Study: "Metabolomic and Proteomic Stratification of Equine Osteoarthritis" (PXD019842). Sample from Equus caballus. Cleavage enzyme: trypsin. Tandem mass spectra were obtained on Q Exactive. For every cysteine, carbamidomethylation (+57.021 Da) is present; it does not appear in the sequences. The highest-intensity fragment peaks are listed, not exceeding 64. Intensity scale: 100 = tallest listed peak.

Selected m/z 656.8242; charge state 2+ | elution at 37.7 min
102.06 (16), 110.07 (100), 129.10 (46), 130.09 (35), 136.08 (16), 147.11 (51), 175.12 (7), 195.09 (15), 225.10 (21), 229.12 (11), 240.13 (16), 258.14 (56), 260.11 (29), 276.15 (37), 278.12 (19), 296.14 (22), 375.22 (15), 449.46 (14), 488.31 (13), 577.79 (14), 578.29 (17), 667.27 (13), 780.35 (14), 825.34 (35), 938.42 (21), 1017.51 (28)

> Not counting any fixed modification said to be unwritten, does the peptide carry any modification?
No modifications to list.

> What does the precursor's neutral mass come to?
(m/z − 1.00728) × 2 = 1311.634 Da.

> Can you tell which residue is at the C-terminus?
Lysine, K.

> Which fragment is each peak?
y1 147.11; y2 276.15; y3 375.22; y4 488.31; y9 1017.51; y10^2+ 577.79; b3 296.14; b8 825.34; b9 938.42; y1-H2O 129.10; y1-NH3 130.09; y2-H2O 258.14; b3-H2O 278.12; internal HG 195.09; internal SH 225.10; internal EV 229.12; E immonium 102.06; H immonium 110.07; y10^2+ isotope 578.29

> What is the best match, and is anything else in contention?
ASHGEVEDLVEK, secure

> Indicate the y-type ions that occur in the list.
y1, y2, y3, y4, y9 and y10.

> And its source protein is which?
Galectin-3-binding protein (LGALS3BP, A0A3Q2I8H8), residues 334 to 345.

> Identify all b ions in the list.
b3, b8 and b9.